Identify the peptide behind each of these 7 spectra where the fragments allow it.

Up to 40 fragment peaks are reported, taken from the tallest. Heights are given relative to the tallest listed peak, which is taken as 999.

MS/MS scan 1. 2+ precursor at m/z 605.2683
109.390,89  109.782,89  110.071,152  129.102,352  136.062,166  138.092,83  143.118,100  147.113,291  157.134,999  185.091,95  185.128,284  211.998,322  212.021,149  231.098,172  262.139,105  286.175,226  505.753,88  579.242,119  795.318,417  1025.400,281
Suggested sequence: none found

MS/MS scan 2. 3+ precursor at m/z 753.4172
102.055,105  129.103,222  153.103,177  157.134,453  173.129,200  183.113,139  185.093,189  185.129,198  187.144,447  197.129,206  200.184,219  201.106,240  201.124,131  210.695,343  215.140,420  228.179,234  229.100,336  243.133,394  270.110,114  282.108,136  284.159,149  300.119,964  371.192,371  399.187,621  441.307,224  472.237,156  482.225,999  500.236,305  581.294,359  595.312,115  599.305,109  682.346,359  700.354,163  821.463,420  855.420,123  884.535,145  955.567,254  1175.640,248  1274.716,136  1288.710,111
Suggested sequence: no reliable match

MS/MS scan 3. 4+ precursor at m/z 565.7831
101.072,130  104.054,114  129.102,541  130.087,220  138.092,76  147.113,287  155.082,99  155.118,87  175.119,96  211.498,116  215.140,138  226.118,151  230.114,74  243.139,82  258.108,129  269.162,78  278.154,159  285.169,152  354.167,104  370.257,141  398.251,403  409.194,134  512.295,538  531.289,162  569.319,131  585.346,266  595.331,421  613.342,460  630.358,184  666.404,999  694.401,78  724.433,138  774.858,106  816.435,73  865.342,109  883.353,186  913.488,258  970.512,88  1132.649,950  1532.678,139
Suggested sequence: RAGINTVQE[Dehydrated]LANKTEEDMMK [long shot]; alternatively RAGINTVQELANKT[Dehydrated]EEDMMK [long shot]; alternatively RAGINTVQELANKTEED[Dehydrated]MMK [long shot]
Peaks accounted for under the best match:
147.113 → y1 +K
278.154 → y2 +M
409.194 → y3 +M
883.353 → y7
774.858 → y13 2+
285.169 → b3 +RAG
398.251 → b4 +I
512.295 → b5 +N
613.342 → b6 +T
129.102 → y1-H2O
130.087 → y1-NH3
865.342 → y7-H2O
595.331 → b6-H2O
694.401 → b7-H2O
370.257 → a4
585.346 → a6
101.072 → Q immonium
104.054 → M immonium

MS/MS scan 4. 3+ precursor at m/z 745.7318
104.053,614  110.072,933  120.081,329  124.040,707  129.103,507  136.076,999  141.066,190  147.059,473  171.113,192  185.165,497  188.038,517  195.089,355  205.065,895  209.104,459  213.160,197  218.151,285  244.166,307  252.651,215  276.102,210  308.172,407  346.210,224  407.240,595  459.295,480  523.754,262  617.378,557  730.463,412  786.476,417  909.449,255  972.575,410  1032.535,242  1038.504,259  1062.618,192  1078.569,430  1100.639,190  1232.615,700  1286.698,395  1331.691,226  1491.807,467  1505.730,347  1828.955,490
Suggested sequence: HGIVPIIC[+71.0371]VGE[+14.0157]TLEEREAGK [long shot]
Peaks accounted for:
1032.535 → y9
1232.615 → y11 +GE[+14.0157]
1331.691 → y12 +V
1505.730 → y13 +C[+71.0371]
1828.955 → y16 +PII
195.089 → b2 +HG
308.172 → b3 +I
407.240 → b4 +V
252.651 → b5 2+ +P
617.378 → b6 +I
730.463 → b7 +I
129.103 → y1-H2O
1286.698 → b12-H2O
110.072 → H immonium

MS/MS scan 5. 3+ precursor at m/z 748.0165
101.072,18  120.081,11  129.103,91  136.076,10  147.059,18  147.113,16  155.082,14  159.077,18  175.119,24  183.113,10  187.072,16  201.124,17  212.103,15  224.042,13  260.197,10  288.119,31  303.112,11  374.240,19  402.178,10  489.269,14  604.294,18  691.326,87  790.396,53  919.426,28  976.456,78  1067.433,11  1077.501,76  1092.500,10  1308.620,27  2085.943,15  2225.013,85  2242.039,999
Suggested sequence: no confident match

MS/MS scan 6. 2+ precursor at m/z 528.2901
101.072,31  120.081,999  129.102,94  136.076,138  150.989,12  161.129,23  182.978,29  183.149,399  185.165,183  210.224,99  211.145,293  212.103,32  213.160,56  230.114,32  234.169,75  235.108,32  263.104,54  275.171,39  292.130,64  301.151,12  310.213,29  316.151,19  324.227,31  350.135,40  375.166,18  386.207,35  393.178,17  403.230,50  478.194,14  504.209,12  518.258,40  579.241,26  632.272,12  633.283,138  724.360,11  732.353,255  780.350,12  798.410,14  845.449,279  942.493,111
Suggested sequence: unidentified

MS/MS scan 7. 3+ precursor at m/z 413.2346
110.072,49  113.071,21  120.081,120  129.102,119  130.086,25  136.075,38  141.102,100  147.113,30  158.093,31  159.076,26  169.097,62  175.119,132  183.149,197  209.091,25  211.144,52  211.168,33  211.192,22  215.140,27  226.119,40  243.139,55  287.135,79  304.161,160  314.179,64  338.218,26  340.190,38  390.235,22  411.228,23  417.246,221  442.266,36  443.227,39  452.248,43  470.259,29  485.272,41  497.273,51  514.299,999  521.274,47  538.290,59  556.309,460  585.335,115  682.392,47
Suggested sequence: not identified

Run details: The sample comes from Bacillus subtilis subsp. subtilis str. 168. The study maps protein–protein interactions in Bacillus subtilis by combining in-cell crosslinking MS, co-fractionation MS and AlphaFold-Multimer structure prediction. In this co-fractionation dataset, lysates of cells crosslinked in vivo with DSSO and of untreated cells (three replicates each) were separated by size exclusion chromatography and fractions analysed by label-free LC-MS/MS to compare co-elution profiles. For digestion, trypsin was used. Spectra from Q Exactive.